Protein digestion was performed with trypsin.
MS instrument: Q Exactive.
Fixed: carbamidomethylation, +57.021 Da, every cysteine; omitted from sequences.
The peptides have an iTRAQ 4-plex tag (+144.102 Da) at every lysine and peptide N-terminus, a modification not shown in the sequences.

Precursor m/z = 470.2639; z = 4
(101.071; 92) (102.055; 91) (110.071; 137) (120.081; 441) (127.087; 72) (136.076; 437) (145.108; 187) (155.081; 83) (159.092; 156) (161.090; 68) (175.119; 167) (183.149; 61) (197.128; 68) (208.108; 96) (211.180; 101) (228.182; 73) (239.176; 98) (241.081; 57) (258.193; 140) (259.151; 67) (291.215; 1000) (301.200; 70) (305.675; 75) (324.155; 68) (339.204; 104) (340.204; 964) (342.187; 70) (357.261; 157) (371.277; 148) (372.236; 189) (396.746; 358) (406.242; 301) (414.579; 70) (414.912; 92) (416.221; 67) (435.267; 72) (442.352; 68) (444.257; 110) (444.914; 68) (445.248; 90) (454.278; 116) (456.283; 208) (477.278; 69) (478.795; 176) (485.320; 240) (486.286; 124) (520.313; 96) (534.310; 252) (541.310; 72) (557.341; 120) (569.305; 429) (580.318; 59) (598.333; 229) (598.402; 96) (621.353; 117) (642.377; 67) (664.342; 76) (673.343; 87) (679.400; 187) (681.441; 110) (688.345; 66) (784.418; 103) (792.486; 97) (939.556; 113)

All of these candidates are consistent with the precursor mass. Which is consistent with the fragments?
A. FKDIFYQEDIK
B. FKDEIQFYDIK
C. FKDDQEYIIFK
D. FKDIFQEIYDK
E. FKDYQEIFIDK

FKDIFQEIYDK (D). b and y ions matched: 6 for A, 3 for B, 4 for C, 9 for D and 4 for E.

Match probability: 0.99
What each peak is:
101.071: immonium Q
102.055: immonium E
120.081: immonium F
136.076: immonium Y
145.108: whole tag
291.215: y1
340.204: b3²⁺
396.746: b4²⁺
406.242: y2
534.310: b6²⁺
569.305: y3
679.400: b3
792.486: b4
939.556: b5